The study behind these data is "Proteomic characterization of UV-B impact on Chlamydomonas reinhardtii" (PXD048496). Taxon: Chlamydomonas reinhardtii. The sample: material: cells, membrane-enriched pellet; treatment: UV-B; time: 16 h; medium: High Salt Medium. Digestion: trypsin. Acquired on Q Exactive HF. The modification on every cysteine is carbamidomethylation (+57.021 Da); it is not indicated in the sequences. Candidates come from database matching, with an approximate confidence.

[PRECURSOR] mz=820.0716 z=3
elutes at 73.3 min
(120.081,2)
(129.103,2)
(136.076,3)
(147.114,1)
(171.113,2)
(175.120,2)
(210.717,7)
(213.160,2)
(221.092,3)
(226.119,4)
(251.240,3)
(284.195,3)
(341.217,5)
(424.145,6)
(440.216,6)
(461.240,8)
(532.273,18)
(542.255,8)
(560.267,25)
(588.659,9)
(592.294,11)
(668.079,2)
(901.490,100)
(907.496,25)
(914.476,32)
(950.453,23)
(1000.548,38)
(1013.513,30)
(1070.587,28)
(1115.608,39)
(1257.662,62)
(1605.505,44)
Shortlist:
* YGLNAVCTHLGCVVPWVAAENK [0.60]
Neutral mass: 2457.193 Da
Fragment matches: 914.476 = y8, 532.273 = y5, 461.240 = y4, 136.076 = immonium Y, 221.092 = b2, 129.103 = y1-H2O, 147.114 = y1